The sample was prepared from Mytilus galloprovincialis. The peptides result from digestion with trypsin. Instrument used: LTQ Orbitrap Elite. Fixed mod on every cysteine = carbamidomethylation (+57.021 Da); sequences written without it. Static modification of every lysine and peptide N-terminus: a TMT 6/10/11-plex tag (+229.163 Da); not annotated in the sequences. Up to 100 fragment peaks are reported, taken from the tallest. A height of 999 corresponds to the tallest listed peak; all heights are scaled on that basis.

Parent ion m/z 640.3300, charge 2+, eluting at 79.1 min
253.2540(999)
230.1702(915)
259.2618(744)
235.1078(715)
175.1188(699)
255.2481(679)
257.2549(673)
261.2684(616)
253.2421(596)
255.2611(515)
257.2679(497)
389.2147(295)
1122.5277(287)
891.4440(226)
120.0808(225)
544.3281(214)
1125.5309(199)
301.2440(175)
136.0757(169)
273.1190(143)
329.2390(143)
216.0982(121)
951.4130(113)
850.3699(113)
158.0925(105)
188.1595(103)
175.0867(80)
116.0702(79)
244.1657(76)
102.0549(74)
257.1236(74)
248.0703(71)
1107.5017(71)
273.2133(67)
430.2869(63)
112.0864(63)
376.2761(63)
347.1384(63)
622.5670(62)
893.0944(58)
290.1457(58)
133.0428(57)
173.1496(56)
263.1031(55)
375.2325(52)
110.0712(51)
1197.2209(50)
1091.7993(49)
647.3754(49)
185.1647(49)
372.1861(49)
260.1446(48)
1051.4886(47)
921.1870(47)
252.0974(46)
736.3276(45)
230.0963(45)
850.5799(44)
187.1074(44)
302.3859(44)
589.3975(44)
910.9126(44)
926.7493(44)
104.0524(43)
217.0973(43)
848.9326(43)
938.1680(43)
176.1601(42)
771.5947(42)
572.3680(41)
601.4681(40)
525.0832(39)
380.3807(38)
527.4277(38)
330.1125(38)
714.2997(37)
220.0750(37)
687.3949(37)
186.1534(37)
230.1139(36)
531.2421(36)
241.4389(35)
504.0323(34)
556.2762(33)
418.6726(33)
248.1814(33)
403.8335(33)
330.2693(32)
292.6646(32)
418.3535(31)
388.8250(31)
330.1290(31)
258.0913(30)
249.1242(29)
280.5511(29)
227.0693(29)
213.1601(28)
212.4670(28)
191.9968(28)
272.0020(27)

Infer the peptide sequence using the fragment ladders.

Precursor at m/z 640.3300 and 2+, hence neutral mass 1278.645 Da.

In the y series, reading runs from the C-terminus and begins at water plus a proton (19.018):
y1 175.1188: +156.1010 = R
y2 290.1457: +115.0269 = D
y3 389.2147: +99.0690 = V
y? 736.3276: +347.1129 = a gap of unknown composition
y? 850.3699: +114.0423 = N
y? 951.4130: +101.0431 = T
Step from the final y ion to the whole peptide (MH+): 328.24 = V with the terminal +229.16

b ladder, read from the N-terminal end, beginning with a proton (1.007):
b1 329.2390: +328.2317 = V with the terminal +229.16
b2 430.2869: +101.0479 = T
b3 544.3281: +114.0412 = N
b? 891.4440: +347.1159 = a gap of unknown composition
The last b ion falls 370.20 short of MH+ minus water, which corresponds to a gap of unknown composition

Combined: VTN[347.1159]VDR. These steps give only the mass of each gap.

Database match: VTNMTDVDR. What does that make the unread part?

347.1159 = MTD (calculated 347.115)
Whole peptide: calculated 1278.644 Da, measured 1278.645.

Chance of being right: 99%
Fragment assignments: 230.1702: intact tag, 175.1188: y1, 389.2147: y3, 891.4440: b6, 544.3281: b3, 301.2440: a1, 273.1190: y2-NH3, 329.2390: b1, 951.4130: y8, 850.3699: y7, 158.0925: y1-NH3, 430.2869: b2, 112.0864: immonium R-NH3, 290.1457: y2, 372.1861: y3-NH3, 736.3276: y6, 104.0524: immonium M